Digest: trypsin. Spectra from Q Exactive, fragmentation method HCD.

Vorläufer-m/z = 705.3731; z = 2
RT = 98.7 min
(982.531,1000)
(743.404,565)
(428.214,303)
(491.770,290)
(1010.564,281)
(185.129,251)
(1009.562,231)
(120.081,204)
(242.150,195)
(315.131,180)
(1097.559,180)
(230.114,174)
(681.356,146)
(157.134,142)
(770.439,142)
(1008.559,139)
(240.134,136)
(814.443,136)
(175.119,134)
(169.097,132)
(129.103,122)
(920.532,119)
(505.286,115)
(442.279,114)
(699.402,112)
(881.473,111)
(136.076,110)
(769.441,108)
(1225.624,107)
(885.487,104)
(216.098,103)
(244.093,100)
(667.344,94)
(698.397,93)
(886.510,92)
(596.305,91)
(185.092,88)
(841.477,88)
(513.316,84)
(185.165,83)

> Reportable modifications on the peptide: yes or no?
No, there is none to report.

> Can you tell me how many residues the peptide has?
15 amino acid residues.

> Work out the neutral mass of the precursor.
It is 1408.732 Da, since (m/z − 1.00728) × 2 gives that value.

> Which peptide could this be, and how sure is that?
- LAGADPAAPAEAVTR (confidence 99%)

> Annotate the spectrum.
175.119,y1 +R
743.404,y7
814.443,y8 +A
885.487,y9 +A
982.531,y10 +P
491.770,y10²⁺
1097.559,y11 +D
1225.624,y13 +GA
185.129,b2 +LA
242.150,b3 +G
428.214,b5 +AD
596.305,b7 +PA
667.344,b8 +A
157.134,a2
169.097,int PA
240.134,int PAA
244.093,int GAD
315.131,int AGAD